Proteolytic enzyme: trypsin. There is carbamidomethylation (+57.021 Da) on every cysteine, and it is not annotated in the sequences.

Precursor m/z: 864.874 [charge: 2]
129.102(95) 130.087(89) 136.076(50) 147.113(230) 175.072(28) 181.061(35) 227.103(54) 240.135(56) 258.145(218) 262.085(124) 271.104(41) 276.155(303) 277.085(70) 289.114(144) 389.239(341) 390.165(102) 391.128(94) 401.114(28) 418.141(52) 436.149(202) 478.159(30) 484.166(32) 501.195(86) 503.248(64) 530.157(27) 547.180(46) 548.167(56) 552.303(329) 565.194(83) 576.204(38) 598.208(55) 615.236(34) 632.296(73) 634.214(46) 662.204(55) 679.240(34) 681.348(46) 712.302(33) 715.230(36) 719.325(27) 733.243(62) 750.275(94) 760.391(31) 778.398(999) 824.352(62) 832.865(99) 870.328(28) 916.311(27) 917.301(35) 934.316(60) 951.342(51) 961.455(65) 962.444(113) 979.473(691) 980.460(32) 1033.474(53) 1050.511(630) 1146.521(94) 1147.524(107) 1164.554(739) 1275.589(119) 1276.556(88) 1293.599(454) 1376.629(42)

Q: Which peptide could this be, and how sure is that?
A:
* SSNM[Oxidation]ENANSPEYLEK (99%)

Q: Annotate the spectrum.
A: y1 = 147.113 | y2 = 276.155 | y3 = 389.239 | y4 = 552.303 | y5 = 681.348 | y6 = 778.398 | y8 = 979.473 | y9 = 1050.511 | y10 = 1164.554 | y11 = 1293.599 | b2 = 175.072 | b3 = 289.114 | b4 = 436.149 | b5 = 565.194 | b6 = 679.240 | b7 = 750.275 | b9 = 951.342 | y1-H2O = 129.102 | y1-NH3 = 130.087 | y2-H2O = 258.145 | y6-H2O = 760.391 | y8-H2O = 961.455 | y8-NH3 = 962.444 | y9-NH3 = 1033.474 | y10-NH3 = 1147.524 | y11-H2O = 1275.589 | y11-NH3 = 1276.556 | y12-CH4SO = 1376.629 | y12-NH3 2+ = 712.302 | b3-H2O = 271.104 | b4-H2O = 418.141 | b5-CH4SO = 501.195 | b5-H2O = 547.180 | b5-NH3 = 548.167 | b6-CH4SO = 615.236 | b6-NH3 = 662.204 | b7-NH3 = 733.243 | b9-NH3 = 934.316 | int PE = 227.103 | int NM[Oxidation] = 262.085 | int M[Oxidation]E = 277.085 | int PEY = 390.165 | int NM[Oxidation]E = 391.128 | int SNM[Oxidation]E = 478.159 | int PEYL = 503.248 | int PEYLE = 632.296 | immonium Y = 136.076

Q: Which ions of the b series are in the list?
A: b2, b3, b4, b5, b6, b7 and b9.

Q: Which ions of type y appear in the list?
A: y1, y2, y3, y4, y5, y6, y8, y9, y10 and y11.

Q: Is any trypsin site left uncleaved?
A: None present.

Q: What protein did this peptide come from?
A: histone deacetylase (SMACR_01503, A0A8S8ZF22), residues 364 to 378.